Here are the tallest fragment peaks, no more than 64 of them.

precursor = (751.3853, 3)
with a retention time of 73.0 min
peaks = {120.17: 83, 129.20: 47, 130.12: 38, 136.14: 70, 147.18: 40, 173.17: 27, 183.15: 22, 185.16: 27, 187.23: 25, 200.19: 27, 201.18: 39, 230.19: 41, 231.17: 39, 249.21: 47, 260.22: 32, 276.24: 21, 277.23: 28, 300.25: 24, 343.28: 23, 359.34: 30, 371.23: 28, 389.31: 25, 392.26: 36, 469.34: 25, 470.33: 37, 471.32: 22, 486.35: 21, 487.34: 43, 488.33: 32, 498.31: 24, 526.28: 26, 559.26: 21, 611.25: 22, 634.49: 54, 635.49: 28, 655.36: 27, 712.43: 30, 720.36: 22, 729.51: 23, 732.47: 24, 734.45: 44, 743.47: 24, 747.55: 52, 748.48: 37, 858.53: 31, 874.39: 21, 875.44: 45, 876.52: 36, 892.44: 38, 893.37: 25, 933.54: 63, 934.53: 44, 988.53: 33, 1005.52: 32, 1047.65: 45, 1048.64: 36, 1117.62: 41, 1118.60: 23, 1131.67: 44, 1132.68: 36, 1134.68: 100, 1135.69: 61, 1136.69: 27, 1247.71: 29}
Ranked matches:
1. IYDVDNDGLISNGELFQVLK [99%]
Error: -1.4 ppm; Bonds covered: 14 of 19; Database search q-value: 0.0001; Protein: EF-hand domain-containing protein (A0A913XNE5); Protein positions: 98-117; Species: Exaiptasia diaphana; Measured neutral mass: 2251.134 Da; Residues whose order the peaks leave open: I1-Y2, V4-N6, D7-G8, G13-E14
Labelled peaks:
y1 147.18
y2 260.22
y3 359.34
y4 487.34
y5 634.49
y6 747.55
y8 933.54
y9 1047.65
y10 1134.68
y11 1247.71
b2 277.23
b3 392.26
b6 720.36
b8 892.44
b9 1005.52
y1-H2O 129.20
y4-H2O 469.34
y6-H2O 729.51
b8-H2O 874.39
b8-NH3 875.44
a2 249.21
imm F 120.17
imm Y 136.14
y5 isotope 635.49
b8 isotope 893.37
y8 isotope 934.53
y9 isotope 1048.64
y10 isotope 1135.69

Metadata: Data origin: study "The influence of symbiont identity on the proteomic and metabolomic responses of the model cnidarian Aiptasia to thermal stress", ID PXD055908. Sample from Exaiptasia diaphana. Sample details: material: host tissue fraction (symbionts removed). Proteins were proteolysed with trypsin. Peptides were fragmented with HCD and the spectra were recorded on Orbitrap Fusion Lumos. Fragment m/z values are accurate only to about 0.5.